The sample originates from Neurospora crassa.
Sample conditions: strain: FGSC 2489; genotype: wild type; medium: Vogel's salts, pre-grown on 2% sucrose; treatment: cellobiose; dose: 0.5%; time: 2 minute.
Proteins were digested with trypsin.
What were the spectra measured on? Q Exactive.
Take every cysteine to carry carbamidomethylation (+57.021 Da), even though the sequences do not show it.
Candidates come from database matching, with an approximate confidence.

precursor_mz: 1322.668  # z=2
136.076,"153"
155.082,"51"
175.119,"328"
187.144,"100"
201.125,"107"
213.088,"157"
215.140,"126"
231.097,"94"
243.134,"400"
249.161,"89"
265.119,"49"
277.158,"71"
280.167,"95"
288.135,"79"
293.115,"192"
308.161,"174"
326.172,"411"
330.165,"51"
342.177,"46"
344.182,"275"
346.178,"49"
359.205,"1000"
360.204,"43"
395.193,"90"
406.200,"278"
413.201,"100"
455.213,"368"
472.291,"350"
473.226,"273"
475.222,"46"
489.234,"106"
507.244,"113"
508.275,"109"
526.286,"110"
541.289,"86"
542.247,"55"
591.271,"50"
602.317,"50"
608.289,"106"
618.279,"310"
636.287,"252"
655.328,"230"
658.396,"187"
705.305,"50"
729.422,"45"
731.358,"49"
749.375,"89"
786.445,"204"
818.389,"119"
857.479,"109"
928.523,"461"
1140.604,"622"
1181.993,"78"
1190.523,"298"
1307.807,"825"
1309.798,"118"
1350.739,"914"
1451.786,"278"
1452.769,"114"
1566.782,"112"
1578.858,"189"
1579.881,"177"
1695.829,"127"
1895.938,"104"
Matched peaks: 136.076 [Imm-Y], 175.119 [y1], 187.144 [TL-CO internal], 201.125 [IS internal], 213.088 [b2-H2O], 215.140 [TL internal], 231.097 [b2], 243.134 [LE internal], 265.119 [EY-CO internal], 293.115 [EY internal], 326.172 [b3-H2O], 330.165 [SLE internal], 342.177 [y3-NH3], 344.182 [b3], 359.205 [y3], 406.200 [LEY internal], 455.213 [b4-H2O], 472.291 [y4], 473.226 [b4], 507.244 [TLEY internal], 608.289 [a5], 618.279 [b5-H2O], 636.287 [b5], 658.396 [y6], 729.422 [y7], 731.358 [b6-H2O], 749.375 [b6], 786.445 [y8], 818.389 [b7-H2O], 857.479 [y9], 928.523 [y10], 1140.604 [y12], 1350.739 [y14], 1451.786 [y15], 1695.829 [y17], 1895.938 [y19]
Rank 1: ETLEYISLEDTPLPDAAGASVLPSR
Match confidence: 99%
Elemental formula: C116H186N28O42; Monoisotopic mass: 2643.3279 Da; Intensity explained: 71%; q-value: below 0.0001; Protein: Mitochondrial import inner membrane translocase subunit tim23 (tim23, U9W395); Position in protein: 77-101